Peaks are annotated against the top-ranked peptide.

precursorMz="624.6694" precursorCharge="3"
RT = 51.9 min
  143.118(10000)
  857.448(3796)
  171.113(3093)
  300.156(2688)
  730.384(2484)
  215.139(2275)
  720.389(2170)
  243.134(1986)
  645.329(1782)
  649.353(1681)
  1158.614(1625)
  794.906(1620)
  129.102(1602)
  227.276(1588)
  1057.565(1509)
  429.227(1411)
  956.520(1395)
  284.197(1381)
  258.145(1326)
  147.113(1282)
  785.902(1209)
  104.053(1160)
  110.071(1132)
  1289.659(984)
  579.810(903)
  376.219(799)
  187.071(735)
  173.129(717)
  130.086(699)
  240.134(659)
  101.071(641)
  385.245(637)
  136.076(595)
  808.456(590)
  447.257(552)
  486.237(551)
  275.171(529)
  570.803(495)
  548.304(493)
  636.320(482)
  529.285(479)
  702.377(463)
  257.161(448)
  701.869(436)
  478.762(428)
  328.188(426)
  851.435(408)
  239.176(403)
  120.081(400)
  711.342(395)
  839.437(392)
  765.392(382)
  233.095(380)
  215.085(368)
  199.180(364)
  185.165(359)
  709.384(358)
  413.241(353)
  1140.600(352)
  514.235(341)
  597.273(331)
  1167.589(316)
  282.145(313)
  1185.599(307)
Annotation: 147.113 [y1 +K]; 275.171 [y2 +Q]; 376.219 [y3 +T]; 447.257 [y4 +A]; 548.304 [y5 +T]; 649.353 [y6 +T]; 720.389 [y7 +A]; 857.448 [y8 +H]; 429.227 [y8++]; 956.520 [y9 +V]; 478.762 [y9++]; 1057.565 [y10 +T]; 529.285 [y10++]; 1158.614 [y11 +T]; 579.810 [y11++]; 1289.659 [y12 +M]; 645.329 [y12++]; 701.869 [y13++ +L]; 730.384 [y14++ +G]; 794.906 [y15++ +E]; 171.113 [b2 +GI]; 284.197 [b3 +I]; 413.241 [b4 +E]; 129.102 [y1-H2O]; 130.086 [y1-NH3]; 257.161 [y2-H2O]; 258.145 [y2-NH3]; 702.377 [y7-H2O]; 839.437 [y8-H2O]; 1140.600 [y11-H2O]; 570.803 [y11-H2O++]; 636.320 [y12-H2O++]; 785.902 [y15-H2O++]; 143.118 [a2]; 385.245 [a4]; 187.071 [EG internal]; 215.085 [MT-H2O internal]; 215.139 [IE-CO internal]; 233.095 [MT internal]; 243.134 [IE internal]; 282.145 [IEG-H2O internal]; 300.156 [IEG internal]; 101.071 [Imm-Q]; 104.053 [Imm-M]; 110.071 [Imm-H]
Candidate peptides:
#1 GIIEGLMTTVHATTATQK (99%)
Precursor error: +2.2 ppm
Matched intensity: 87%
Cleavages seen: 16 of 17
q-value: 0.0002
Cleavage: one end was not made by the enzyme

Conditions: Digestion of the proteins employed trypsin. Fragmentation technique: HCD.